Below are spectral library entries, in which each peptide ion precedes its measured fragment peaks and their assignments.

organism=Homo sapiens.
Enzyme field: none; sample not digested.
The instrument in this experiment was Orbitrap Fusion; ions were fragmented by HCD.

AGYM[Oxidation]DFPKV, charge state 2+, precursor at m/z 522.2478
(972.4441, 19) = y8;(915.4218, 10) = y7;(914.5630, 11);(908.4448, 6) = y8-64;
(859.3625, 4);(851.4277, 3) = y7-64;(830.4769, 11);(825.4489, 15);
(811.3851, 3);(801.4792, 12);(798.3143, 6) = b7;(752.3608, 36) = y6;
(717.3939, 16);(701.2579, 14) = b6;(688.3638, 10) = y6-64;(683.2443, 6) = b6-18;
(673.2633, 3) = a6;(655.2518, 4);(637.2591, 4) = b6-64;(629.3076, 3);
(628.6345, 4);(605.3273, 20) = y5;(572.9021, 3);(554.1896, 9) = b5;
(542.2791, 3);(541.6024, 4);(536.1771, 4) = b5-18;(514.9028, 4);
(513.2465, 4);(512.8007, 11);(512.7585, 3);(506.1042, 13);
(490.3007, 21) = y4;(486.7273, 7) = y8(2+);(472.7106, 3);(465.2897, 5);
(463.7072, 6) = b8(2+);(458.2160, 20) = y7(2+);(456.7180, 4);(439.1634, 8) = b4;
(426.2178, 3) = y7-64(2+);(426.1307, 8) = int. YM[Oxidation]D;(418.0340, 7);(417.0343, 4);
(415.7432, 5);(410.1369, 5) = int. M[Oxidation]DF;(362.1325, 3);(362.0250, 3);
(346.1389, 4);(343.2325, 58) = y3;(311.1051, 3);(301.0580, 24);
(300.0609, 23);(299.0608, 14);(292.1284, 11) = b3;(263.0687, 11);
(247.1078, 5);(246.1802, 23) = y2;(244.1648, 6);(235.0743, 3);
(233.1488, 5);(230.0804, 11);(229.1541, 5) = y2-17;(229.1178, 3);
(226.1541, 47);(223.0623, 3);(221.0914, 4);(219.0789, 6);
(215.1379, 13);(202.0527, 6);(201.1229, 5);(199.1805, 4);
(197.1644, 5);(193.0963, 16);(187.1433, 23);(185.1277, 4);
(173.4824, 14);(173.1277, 10);(167.0547, 9);(157.1329, 6);
(155.1170, 4);(155.0808, 4);(143.1176, 5);(138.0542, 28);
(136.0842, 3);(136.0750, 100) = Y immonium;(136.0386, 4);(132.1012, 9);
(129.1016, 95);(129.0653, 10) = b2;(127.0858, 3);(120.0801, 18) = F immonium;
(118.0857, 8) = y1;(110.0706, 8);(101.1068, 3) = K immonium;(101.0703, 14) = a2;
(91.0537, 3);(86.0959, 55);(84.0803, 54) = K-17 immonium;(84.0440, 5)
How sure: 0.99

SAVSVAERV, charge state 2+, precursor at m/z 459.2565
(827.4910, 6);(799.4344, 7);(759.4357, 30) = y7;(731.4055, 18);
(716.3983, 13);(715.3452, 3);(703.3729, 19);(699.4297, 22);
(698.4245, 9);(660.3674, 100) = y6;(642.3557, 4) = y6-18;(632.3370, 3);
(629.3401, 6);(628.3925, 26);(627.3898, 14);(626.3871, 6);
(604.2656, 4);(573.3357, 28) = y5;(561.2988, 14);(543.2901, 5);
(514.3062, 11);(513.3030, 6);(480.4845, 3);(474.2667, 48) = y4;
(455.4438, 4);(450.2516, 12) = precursor-18(2+);(449.7592, 4);(444.2446, 5) = b5;
(429.2337, 4);(426.2355, 13) = b5-18;(414.2470, 11);(413.2570, 3);
(412.8526, 3);(403.2307, 8) = y3;(400.7203, 5) = b8(2+);(386.2107, 6);
(384.2609, 4);(380.2217, 19) = y7(2+);(375.1992, 7);(369.1225, 12);
(358.7328, 4);(350.2181, 12);(349.7173, 5);(345.1766, 8) = b4;
(327.1668, 7) = b4-18;(315.1732, 5);(313.2232, 3);(299.0612, 7);
(295.1026, 8);(286.1770, 4) = int. VSV;(274.1872, 5) = y2;(272.1240, 8);
(272.0876, 3);(258.1446, 24) = b3;(257.1602, 6) = y2-17;(239.0948, 15);
(233.1126, 4);(225.0427, 10);(218.1131, 7);(216.0976, 4);
(215.1386, 6);(213.1230, 9);(205.1181, 3);(201.1233, 9);
(201.0867, 18);(200.1026, 15);(197.1647, 6);(197.1286, 3);
(187.1438, 15);(187.1073, 15);(185.1282, 11);(175.0897, 4);
(173.4845, 10);(173.1281, 23);(171.1126, 4);(167.0549, 8);
(159.1124, 25);(159.0760, 34) = b2;(157.1332, 15);(157.0966, 5);
(155.1175, 5);(143.1175, 8);(143.0813, 4);(141.1020, 4);
(136.0753, 6);(131.0811, 28) = a2;(129.1018, 41);(127.0862, 6);
(118.0858, 12) = y1;(115.0862, 6);(112.0865, 4) = R-17 immonium;(110.0709, 4);
(102.0546, 5) = E immonium;(101.0705, 21);(90.0546, 12);(89.0705, 4);
(87.0549, 6);(86.0960, 58);(84.0804, 40);(84.0440, 26) = E-18 immonium
How sure: 0.99

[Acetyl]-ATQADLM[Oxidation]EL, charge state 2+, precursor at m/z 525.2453
(932.5435, 6);(918.3835, 7) = b8;(917.4833, 4);(900.3760, 5) = b8-18;
(884.4551, 11);(861.4722, 10);(835.3885, 9) = y7;(831.4974, 9);
(813.4178, 24);(806.3580, 5);(805.3416, 7);(789.3452, 8) = b7;
(788.4715, 10);(771.3328, 7) = b7-18;(714.3503, 15);(707.3289, 13) = y6;
(676.2986, 5);(675.3875, 4);(643.3276, 4) = y6-64;(642.3102, 9) = b6;
(636.2912, 5) = y5;(624.2997, 7) = b6-18;(601.2673, 5);(576.2347, 6);
(565.8618, 4);(550.0656, 4);(539.6178, 4);(529.2254, 7) = b5;
(521.3338, 4);(516.3109, 9);(516.2399, 6) = precursor-18(2+);(511.2157, 14) = b5-18;
(507.2352, 6);(504.2143, 4);(494.1888, 3);(487.1870, 5);
(486.2023, 5);(484.2405, 5);(468.7215, 8);(459.2445, 3);
(450.6924, 9);(447.1919, 5) = int. ADLM[Oxidation];(442.7313, 10);(431.2401, 16);
(416.1791, 6) = int. TQAD;(414.1994, 10) = b4;(408.1814, 8) = y3;(407.2130, 10);
(403.1740, 5);(390.1692, 4) = y3-18;(386.1712, 6);(376.1534, 6) = int. DLM[Oxidation];
(372.1590, 5);(343.1616, 10) = b3;(325.1510, 16) = b3-18;(300.1558, 4) = int. ADL;
(279.1710, 3);(277.0856, 9);(261.1599, 4);(261.1447, 13) = y2;
(261.1271, 4);(259.0746, 4);(249.0900, 4);(243.1341, 29) = y2-18;
(237.1235, 22);(233.1649, 7);(230.1137, 15);(223.1080, 4);
(219.1341, 13);(215.1028, 11) = b2;(214.1186, 9);(213.0872, 6);
(212.1031, 7);(201.1235, 4);(197.1285, 13);(197.0921, 9) = b2-18;
(189.0692, 4);(187.1440, 4);(183.1492, 6);(180.1020, 5);
(173.4811, 7);(173.1285, 5);(171.1127, 5);(166.0862, 30);
(161.0741, 6);(157.1335, 5);(143.1178, 4);(136.0756, 5);
(132.1017, 41) = y1;(129.1021, 22);(120.0806, 54);(118.0860, 9);
(114.0548, 4) = b1;(113.0707, 10);(110.0712, 5);(102.0548, 10) = E immonium;
(101.0707, 7) = Q immonium;(86.0962, 100) = L/I immonium;(84.0806, 14);(84.0442, 13) = E-18 immonium
How sure: 0.99

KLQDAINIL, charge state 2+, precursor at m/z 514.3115
(913.4883, 4);(909.4933, 2);(898.4880, 5);(896.5196, 20) = b8;
(844.4769, 19);(827.4506, 1);(825.4827, 12);(808.4204, 12);
(800.4050, 10);(799.4020, 4);(796.4101, 3);(795.4081, 1);
(783.4384, 33) = b7;(766.4077, 5) = b7-17;(748.3979, 1);(729.4501, 2);
(713.3821, 1);(711.3674, 2);(710.4557, 5);(683.3254, 4);
(682.4612, 1);(682.3238, 4);(681.3206, 1);(677.3253, 1);
(670.3884, 4);(669.3937, 11) = b6;(655.3335, 1);(653.3257, 1);
(652.3672, 1) = b6-17;(611.3880, 6);(600.4092, 2);(599.3407, 3);
(596.3408, 1);(583.3912, 2);(569.2397, 4);(568.2368, 2);
(556.3096, 8) = b5;(542.2496, 2);(541.2450, 2);(538.2988, 1) = b5-18;
(512.3199, 5);(506.2935, 2);(505.7999, 4) = precursor-17(2+);(505.3062, 2) = precursor-18(2+);
(486.2569, 4);(485.2723, 3) = b4;(468.2459, 2) = b4-17;(456.1555, 2);
(455.2512, 3);(455.1526, 2);(448.7643, 16) = b8(2+);(440.7459, 1);
(440.2514, 1) = b8-17(2+);(434.7669, 3);(428.2151, 2) = int. LQDA;(427.1830, 3);
(413.2455, 2);(404.7144, 21);(392.2227, 5) = b7(2+);(382.2453, 2);
(373.1725, 1);(370.2453, 3) = b3;(359.2293, 3) = y3;(353.2189, 1) = b3-17;
(342.2026, 1) = y3-17;(315.1304, 3) = int. QDA;(300.1560, 3) = int. DAI;(269.1613, 5);
(251.1507, 3);(246.1452, 4);(245.1863, 5) = y2;(240.1347, 1);
(233.1651, 1);(229.1186, 3);(228.1346, 4) = int. IN;(227.1758, 5) = y2-18;
(223.1557, 1);(219.0801, 4);(215.1030, 2);(213.0873, 3);
(203.1393, 3);(200.1396, 3) = int. IN-28;(199.1808, 9);(197.1650, 2);
(191.0851, 8);(187.0716, 2) = int. DA;(185.1287, 8) = int. AI;(185.0923, 1);
(183.1130, 1);(157.1337, 18) = int. AI-28;(143.0816, 12);(132.1020, 19) = y1;
(129.1023, 8);(120.0808, 2);(118.0863, 2);(110.0713, 13);
(87.0552, 6) = N immonium;(86.0989, 1);(86.0964, 100) = L/I immonium;(84.0808, 8) = K-17 immonium
How sure: 0.99

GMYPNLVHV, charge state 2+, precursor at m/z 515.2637
(916.5338, 4);(911.5275, 5);(897.5035, 14);(858.4930, 7);
(841.4564, 20) = y7;(818.4191, 7);(803.4503, 21);(796.4929, 4);
(784.4521, 2);(768.4608, 7);(745.4088, 10);(736.4717, 3);
(727.4617, 12);(727.3973, 3);(726.4582, 8);(704.3821, 6);
(678.3934, 82) = y6;(676.3671, 4);(668.4340, 4);(660.3836, 3);
(655.3777, 4);(632.3555, 2);(616.3676, 4);(613.3739, 2);
(609.3070, 3);(598.3570, 2);(589.3563, 2);(587.3196, 2);
(581.3411, 6) = y5;(561.3148, 7) = int. PNLVH;(555.3508, 5);(533.3191, 2);
(506.3045, 5);(506.2545, 5) = precursor-18(2+);(505.8095, 5);(485.2725, 6);
(476.2725, 3);(467.2983, 3) = y4;(449.2556, 6);(435.7598, 2);
(435.2576, 2);(429.7507, 6);(424.2557, 7) = int. PNLV;(421.2325, 40) = y7(2+);
(403.1978, 3);(396.2603, 3);(357.1769, 3);(355.2701, 3);
(354.2137, 5) = y3;(352.1326, 16) = b3;(339.7004, 15) = y6(2+);(325.1872, 16) = int. PNL;
(307.1112, 7);(302.1712, 9);(284.1970, 5);(261.1446, 3);
(258.1448, 2);(255.1453, 28) = y2;(246.1814, 3);(243.1340, 12);
(242.1503, 3);(240.1343, 7);(237.1348, 6) = y2-18;(233.1132, 6);
(228.1341, 4) = int. NL;(227.1754, 13);(219.1340, 4);(215.1392, 3);
(213.1598, 2) = int. LV;(212.1030, 18) = int. PN;(209.1396, 4);(207.1129, 3);
(205.1183, 2);(201.1234, 4);(200.1394, 5) = int. NL-28;(199.1805, 15);
(197.1648, 4);(197.1284, 5);(189.0692, 15) = b2;(187.1080, 2);
(185.1647, 5) = int. LV-28;(185.0920, 3);(173.1284, 5);(171.1127, 9);
(161.0742, 16) = a2;(143.1178, 20);(136.0756, 100) = Y immonium;(132.1018, 20);
(129.1021, 22);(120.0806, 5);(119.0491, 4);(118.0861, 12) = y1;
(113.0708, 26);(110.0711, 16) = H immonium;(102.0548, 7);(101.0708, 3);
(91.0540, 2);(86.0963, 94) = L/I immonium;(84.0806, 17);(84.0442, 7)
How sure: 0.99